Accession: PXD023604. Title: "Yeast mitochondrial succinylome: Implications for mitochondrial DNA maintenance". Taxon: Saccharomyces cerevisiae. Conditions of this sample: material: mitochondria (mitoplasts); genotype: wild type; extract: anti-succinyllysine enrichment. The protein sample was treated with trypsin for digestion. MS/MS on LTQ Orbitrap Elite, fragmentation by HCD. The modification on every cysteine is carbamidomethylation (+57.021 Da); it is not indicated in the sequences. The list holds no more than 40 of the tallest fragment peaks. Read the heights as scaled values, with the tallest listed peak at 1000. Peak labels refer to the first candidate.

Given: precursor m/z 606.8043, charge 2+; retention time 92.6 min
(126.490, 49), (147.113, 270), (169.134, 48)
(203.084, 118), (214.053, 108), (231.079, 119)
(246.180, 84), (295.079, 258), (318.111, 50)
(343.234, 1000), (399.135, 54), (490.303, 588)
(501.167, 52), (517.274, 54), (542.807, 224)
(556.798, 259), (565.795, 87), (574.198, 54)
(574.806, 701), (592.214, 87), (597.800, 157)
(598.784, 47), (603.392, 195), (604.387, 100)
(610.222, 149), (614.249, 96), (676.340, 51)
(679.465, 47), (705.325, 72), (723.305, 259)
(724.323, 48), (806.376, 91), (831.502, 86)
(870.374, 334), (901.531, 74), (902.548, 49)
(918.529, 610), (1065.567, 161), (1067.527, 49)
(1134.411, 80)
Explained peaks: y1 +K = 147.113, y2 +V = 246.180, y3 +P = 343.234, y4 +F = 490.303, y5 +I = 603.392, y6 +K[+100.0160] = 831.502, y7 +S = 918.529, y8 +M[+15.9949] = 1065.567, b2 +M[+15.9949]M[+15.9949] = 295.079, b4 +SK[+100.0160] = 610.222, b5 +I = 723.305, b6 +F = 870.374, b2-64 = 231.079, b3-64 = 318.111, b4-18 = 592.214, b6-64 = 806.376, p-64^2 = 574.806, p-18^2 = 597.800
Best hit: M[+15.9949]M[+15.9949]SK[+100.0160]IFPVK
Probability correct: 99%
PTMs: oxidation on M1, oxidation on M2 and succinylation on K4; Chemical formula: C54H89N11O16S2; Calculated monoisotopic mass: 1211.5930 Da; Error: +0.8 ppm; Bond coverage: 8 of 8; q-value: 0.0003; From protein: Acetolactate synthase catalytic subunit, mitochondrial (ILV2, P07342); Species: Saccharomyces cerevisiae; Precursor neutral mass: 1211.594 Da; Stretches of unproven order: none